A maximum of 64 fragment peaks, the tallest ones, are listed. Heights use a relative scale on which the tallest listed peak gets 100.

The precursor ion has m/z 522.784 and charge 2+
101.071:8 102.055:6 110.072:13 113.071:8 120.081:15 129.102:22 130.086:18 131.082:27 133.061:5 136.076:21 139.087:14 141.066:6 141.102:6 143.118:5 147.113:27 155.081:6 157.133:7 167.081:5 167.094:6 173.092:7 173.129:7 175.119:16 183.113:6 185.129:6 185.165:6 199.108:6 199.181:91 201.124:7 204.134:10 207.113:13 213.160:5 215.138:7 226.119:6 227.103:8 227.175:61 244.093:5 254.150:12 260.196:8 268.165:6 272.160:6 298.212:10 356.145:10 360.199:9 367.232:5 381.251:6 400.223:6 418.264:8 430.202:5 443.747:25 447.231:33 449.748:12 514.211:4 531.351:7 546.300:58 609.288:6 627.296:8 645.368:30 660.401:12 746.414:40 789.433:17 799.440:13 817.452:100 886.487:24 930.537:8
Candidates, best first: {"(cam)-TPEELSAIK": 0.90}
Mods: carbamidomethylation on the N-terminus | Elemental formula: C45H77N11O17 | Theoretical neutral mass: 1043.5499 Da | Bonds covered: 6 of 8 | Observed mass: 1043.553 Da | Order not shown by the fragments: S6-A7
Annotated peaks:
101.071 8 n/a
102.055 6 E immonium
110.072 13 n/a
113.071 8 n/a
120.081 15 n/a
129.102 22 y1-H2O
130.086 18 y1-NH3
131.082 27 a1
133.061 5 n/a
136.076 21 n/a
139.087 14 n/a
141.066 6 n/a
141.102 6 n/a
143.118 5 n/a
147.113 27 y1
155.081 6 n/a
157.133 7 n/a
167.081 5 n/a
167.094 6 n/a
173.092 7 n/a
173.129 7 n/a
175.119 16 n/a
183.113 6 n/a
185.129 6 n/a
185.165 6 n/a
199.108 6 n/a
199.181 91 n/a
201.124 7 y4-NH3^2+
204.134 10 n/a
207.113 13 n/a
213.160 5 n/a
215.138 7 n/a
226.119 6 n/a
227.103 8 n/a
227.175 61 n/a
244.093 5 n/a
254.150 12 int LSA-H2O
260.196 8 y2
268.165 6 n/a
272.160 6 int LSA
298.212 10 n/a
356.145 10 int PEE
360.199 9 n/a
367.232 5 n/a
381.251 6 n/a
400.223 6 n/a
418.264 8 y4
430.202 5 n/a
443.747 25 y8^2+
447.231 33 n/a
449.748 12 n/a
514.211 4 b4
531.351 7 y5
546.300 58 n/a
609.288 6 b5-H2O
627.296 8 b5
645.368 30 n/a
660.401 12 n/a
746.414 40 n/a
789.433 17 y7
799.440 13 n/a
817.452 100 n/a
886.487 24 y8
930.537 8 n/a

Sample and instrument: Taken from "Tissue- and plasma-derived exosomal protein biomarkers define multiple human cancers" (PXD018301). Organisms in this study: Homo sapiens and Mus musculus. Sample conditions: strain: 4T1 (breast cancer cell line); material: exosomes from cell culture supernatant; extract: sequential ultracentrifugation, tryptic digest. The peptides come from proteins digested with trypsin. Fragmentation technique: HCD.